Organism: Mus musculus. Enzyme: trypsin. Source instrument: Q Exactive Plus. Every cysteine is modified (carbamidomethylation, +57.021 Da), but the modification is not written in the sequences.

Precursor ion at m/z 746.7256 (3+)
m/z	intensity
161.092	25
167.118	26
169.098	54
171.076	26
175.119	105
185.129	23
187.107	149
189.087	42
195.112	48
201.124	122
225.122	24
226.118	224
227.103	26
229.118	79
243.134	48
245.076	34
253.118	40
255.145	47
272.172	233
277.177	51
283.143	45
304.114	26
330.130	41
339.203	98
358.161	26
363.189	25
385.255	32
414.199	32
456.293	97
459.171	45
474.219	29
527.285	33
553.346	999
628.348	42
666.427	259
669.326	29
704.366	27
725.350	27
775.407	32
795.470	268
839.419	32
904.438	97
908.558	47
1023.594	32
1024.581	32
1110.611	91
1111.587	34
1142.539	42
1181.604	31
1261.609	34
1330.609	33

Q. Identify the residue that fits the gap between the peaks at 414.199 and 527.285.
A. Gap: 113.086 | Match: leucine or isoleucine (L/I) | Residue mass: 113.084

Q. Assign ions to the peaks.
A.
ion	m/z
y1 +R	175.119
y2 +P	272.172
y3 +I	385.255
y4 +A	456.293
y5 +P	553.346
y5^2+	277.177
y6 +L	666.427
y7 +E	795.470
y8 +L	908.558
y9 +D	1023.594
y10 +S	1110.611
b2 +TS	189.087
b4 +PQ	414.199
b5 +L	527.285
b13	1330.609
y2-NH3	255.145
b2-H2O	171.076
b7-H2O	725.350
a2	161.092
internal-PA	169.098
internal-AI	185.129
internal-LS	201.124
internal-LE-H2O	225.122
internal-PQ	226.118
internal-DL	229.118
internal-LE	243.134
internal-TSD	304.114
internal-PQL	339.203
internal-DLE	358.161

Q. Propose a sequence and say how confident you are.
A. TSPQLSENLGTSDLELPAIPR
Reliability: secure, 99%

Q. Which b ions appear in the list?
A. b2, b4, b5 and b13.